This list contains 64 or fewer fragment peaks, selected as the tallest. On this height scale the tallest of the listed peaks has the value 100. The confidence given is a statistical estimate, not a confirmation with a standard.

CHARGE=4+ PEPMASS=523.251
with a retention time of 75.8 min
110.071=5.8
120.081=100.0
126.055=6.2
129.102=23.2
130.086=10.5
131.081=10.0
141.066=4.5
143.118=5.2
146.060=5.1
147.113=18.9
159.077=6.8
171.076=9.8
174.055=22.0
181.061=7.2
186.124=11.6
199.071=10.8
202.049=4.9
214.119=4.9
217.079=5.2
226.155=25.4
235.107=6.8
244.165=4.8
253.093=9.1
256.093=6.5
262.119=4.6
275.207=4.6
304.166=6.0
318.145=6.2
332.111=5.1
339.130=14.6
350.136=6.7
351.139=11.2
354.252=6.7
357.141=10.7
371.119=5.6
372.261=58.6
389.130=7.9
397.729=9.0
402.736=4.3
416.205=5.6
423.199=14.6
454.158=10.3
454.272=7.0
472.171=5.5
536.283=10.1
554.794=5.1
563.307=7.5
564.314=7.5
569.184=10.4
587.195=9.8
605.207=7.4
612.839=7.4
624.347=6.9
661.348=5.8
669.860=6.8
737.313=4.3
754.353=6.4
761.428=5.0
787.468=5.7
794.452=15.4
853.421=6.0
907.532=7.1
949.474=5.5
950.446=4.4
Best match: ESGTDDFNVW(diox)IGLHDPKK (0.90)
From protein: Lithostathine-1-alpha (REG1A, P05451)
Protein positions: 90-107
Neutral mass: 2088.975 Da
Order not shown by the fragments: E1-S2, G3-D6, G12-L13, H14-D15
Matched peaks: 120.081 imm. F, 372.261 y3, 226.155 int. PK, 129.102 y1-H2O, 147.113 y1, 794.452 y7, 423.199 int. GLHD, 186.124 int. NV-CO, 199.071 b2-H2O, 357.141 b4-H2O, 130.086 y1-NH3, 131.081 int. GT-CO, 587.195 b6-H2O, 253.093 int. HD, 397.729 y7++, 389.130 int. GTDD, 563.307 y9++, 605.207 b6, 612.839 y10++, 907.532 y8, 454.272 y8++, 624.347 y5, 159.077 int. GT, 669.860 y11++, 354.252 y3-H2O, 256.093 b3-H2O, 318.145 int. VW(diox), 304.166 y5-NH3++, 110.071 imm. H, 661.348 y11-NH3++, 472.171 b5-H2O, 217.079 b2, 554.794 y9-NH3++, 332.111 int. TDD, 214.119 int. NV, 275.207 y2, 262.119 int. FN, 141.066 int. GT-H2O

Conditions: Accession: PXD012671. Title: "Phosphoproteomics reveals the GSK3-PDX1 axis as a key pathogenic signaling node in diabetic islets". The study covers Homo sapiens and Mus musculus. Experimental condition: material: pancreatic islets. Cleavage enzyme: trypsin. Spectra were acquired by HCD fragmentation; the instrument was Q Exactive.